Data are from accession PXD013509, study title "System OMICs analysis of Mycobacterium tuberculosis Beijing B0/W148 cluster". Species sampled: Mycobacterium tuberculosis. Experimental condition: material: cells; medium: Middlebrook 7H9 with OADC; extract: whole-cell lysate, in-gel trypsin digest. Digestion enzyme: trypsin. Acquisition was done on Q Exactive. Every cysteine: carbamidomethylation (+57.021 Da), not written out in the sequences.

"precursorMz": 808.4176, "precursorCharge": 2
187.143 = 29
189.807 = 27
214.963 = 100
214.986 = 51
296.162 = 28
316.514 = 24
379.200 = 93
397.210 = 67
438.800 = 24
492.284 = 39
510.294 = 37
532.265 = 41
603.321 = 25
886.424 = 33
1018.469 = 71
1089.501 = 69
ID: QALTLADQATAAGDAAK
Est. probability: 0.90
Molecular formula: C67H114N20O26; Error: -0.4 ppm; Explained intensity: 61%; Backbone bonds with an ion: 4 of 16; Protein: PspA protein (pspA, P9WHP5); Stretches of unproven order: Q1-L5, D7-T10, A12-K17
Annotation:
532.265 → y6+
603.321 → y7+
1018.469 → y11+
1089.501 → y12+
379.200 → y9-H2O++
886.424 → y10-NH3+
296.162 → b3-NH3+
397.210 → b4-NH3+
510.294 → b5-NH3+